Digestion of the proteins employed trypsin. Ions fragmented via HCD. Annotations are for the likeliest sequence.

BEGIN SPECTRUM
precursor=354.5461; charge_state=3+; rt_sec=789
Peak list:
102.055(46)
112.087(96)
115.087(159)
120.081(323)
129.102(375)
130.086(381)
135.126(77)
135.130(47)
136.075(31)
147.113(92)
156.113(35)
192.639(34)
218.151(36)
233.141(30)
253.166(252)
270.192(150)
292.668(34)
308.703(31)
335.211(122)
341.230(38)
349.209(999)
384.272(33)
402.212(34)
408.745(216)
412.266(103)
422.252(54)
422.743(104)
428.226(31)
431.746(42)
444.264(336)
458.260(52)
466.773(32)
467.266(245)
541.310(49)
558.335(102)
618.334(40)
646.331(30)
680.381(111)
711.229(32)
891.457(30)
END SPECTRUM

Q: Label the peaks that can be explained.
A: 147.113 [y1] | 218.151 [y2] | 270.192 [b2] | 341.230 [b3] | 412.266 [b4] | 541.310 [b5] | 349.209 [b6^2] | 422.743 [b7^2] | 458.260 [b8^2] | 129.102 [y1-18] | 130.086 [y1-17] | 253.166 [b2-17] | 680.381 [b6-17] | 384.272 [a4] | 428.226 [int(RAAE)] | 102.055 [immonium E] | 112.087 [immonium R-17] | 120.081 [immonium F]

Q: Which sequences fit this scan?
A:
1. LRAAERFAK 0.99

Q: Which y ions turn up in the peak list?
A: y1 and y2.

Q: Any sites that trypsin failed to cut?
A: 2; cleavage was missed after R2 and R6.

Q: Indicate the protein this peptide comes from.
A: Staphylococcal nuclease domain-containing protein 1 (Snd1, Q78PY7), residues 311 to 319.

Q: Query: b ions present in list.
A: b2, b3, b4, b5, b6, b7 and b8.